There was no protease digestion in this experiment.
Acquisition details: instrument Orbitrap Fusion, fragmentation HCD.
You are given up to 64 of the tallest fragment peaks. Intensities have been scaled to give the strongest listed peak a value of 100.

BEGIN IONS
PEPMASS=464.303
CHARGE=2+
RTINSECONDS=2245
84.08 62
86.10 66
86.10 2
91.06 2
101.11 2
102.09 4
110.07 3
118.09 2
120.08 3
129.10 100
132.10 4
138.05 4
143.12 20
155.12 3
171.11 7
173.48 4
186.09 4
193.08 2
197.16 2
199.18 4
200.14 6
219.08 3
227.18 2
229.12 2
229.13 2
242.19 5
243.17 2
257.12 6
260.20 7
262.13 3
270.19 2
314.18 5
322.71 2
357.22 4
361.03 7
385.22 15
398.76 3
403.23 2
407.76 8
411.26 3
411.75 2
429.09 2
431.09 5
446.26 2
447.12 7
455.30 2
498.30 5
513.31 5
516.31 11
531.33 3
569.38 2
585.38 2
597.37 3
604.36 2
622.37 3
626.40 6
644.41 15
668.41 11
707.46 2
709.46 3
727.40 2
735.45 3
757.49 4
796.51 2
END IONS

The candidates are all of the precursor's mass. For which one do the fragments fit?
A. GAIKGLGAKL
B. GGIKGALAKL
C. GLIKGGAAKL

Answer: C
Ion types: b and y; matched: 6 for A, 6 for B and 11 for C.

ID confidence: confident
Matched peaks: imm K-NH3 at 84.08 | imm L/I at 86.10 | imm K at 101.11 | y1 at 132.10 | a2 at 143.12 | b2 at 171.11 | int. GGA at 186.09 | y2-H2O at 242.19 | y2-NH3 at 243.17 | int. GGAA at 257.12 | y2 at 260.20 | int. KGGA at 314.18 | y7++ at 322.71 | b9++ at 398.76 | precursor-H2O++ at 455.30 | y6 at 516.31 | a7 at 569.38 | b7 at 597.37 | y7 at 644.41 | b8 at 668.41 | y8 at 757.49 | b9 at 796.51